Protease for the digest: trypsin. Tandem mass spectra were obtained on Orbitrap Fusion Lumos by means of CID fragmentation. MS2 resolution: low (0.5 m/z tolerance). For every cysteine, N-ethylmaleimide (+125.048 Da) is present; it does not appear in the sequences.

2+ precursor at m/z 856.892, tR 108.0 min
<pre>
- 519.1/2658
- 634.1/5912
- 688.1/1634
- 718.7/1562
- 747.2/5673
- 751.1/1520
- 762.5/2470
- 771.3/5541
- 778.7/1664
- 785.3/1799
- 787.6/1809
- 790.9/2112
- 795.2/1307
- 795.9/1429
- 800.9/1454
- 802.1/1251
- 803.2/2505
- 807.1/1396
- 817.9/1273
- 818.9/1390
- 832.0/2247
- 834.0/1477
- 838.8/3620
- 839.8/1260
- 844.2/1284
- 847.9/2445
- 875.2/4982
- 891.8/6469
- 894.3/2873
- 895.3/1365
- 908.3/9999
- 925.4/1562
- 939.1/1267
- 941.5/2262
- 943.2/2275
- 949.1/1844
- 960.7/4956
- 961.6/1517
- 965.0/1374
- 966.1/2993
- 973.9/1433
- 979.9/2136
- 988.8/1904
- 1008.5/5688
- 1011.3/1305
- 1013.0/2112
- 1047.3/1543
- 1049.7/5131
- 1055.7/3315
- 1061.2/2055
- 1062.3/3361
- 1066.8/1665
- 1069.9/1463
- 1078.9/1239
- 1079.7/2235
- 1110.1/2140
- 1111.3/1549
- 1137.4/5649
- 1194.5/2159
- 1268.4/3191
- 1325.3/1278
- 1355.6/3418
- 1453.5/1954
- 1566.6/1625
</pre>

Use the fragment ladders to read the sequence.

The precursor ion at m/z 856.892 carries charge 2+, so its neutral mass is 1711.769 Da.

y ions read from the C-terminal end; the starting point is water plus a proton (19.018):
y? 519.1: +500.1 = a gap, not read here
y? 634.1: +115.0 = D
y? 747.2: +113.1 = L/I
y? 894.3: +147.1 = F
y? 1008.5: +114.2 = N
y? 1137.4: +128.9 = E
y? 1268.4: +131.0 = M
y? 1355.6: +87.2 = S
MH+ exceeds the last y ion by 357.2, corresponding to possibly C(+125.05) + E (order not shown)

The b-ion series, read from the N-terminus, with a start of 1.007 (one proton):
b? 966.1: +965.1 = a gap, not read here
b? 1194.5: +228.4 = a gap, not read here
b? 1325.3: +130.8 = M
b? 1453.5: +128.2 = K/Q
b? 1566.6: +113.1 = L/I
Subtract the last b ion from the whole peptide (MH+, less water): 128.2 = K/Q

Reading, N- to C-terminus: <357.2>SMENFLDM(K/Q)L(K/Q) (unresolved stretches are given as masses). L stands for leucine or isoleucine, which have the same mass.

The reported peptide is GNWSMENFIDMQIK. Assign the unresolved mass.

357.2 = GNW (calculated 357.144)
Calculated mass 1711.770 Da; observed 1711.769 Da.

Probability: 0.99
Annotation:
519.1 y4
634.1 y5
688.1 b6-NH3
747.2 y6
771.3 y12^2
847.9 precursor-H2O^2
894.3 y7
895.3 y7 13C
949.1 b8-NH3
966.1 b8
1008.5 y8
1061.2 b9-H2O
1062.3 b9-NH3
1137.4 y9
1194.5 b10
1268.4 y10
1325.3 b11
1355.6 y11
1453.5 b12
1566.6 b13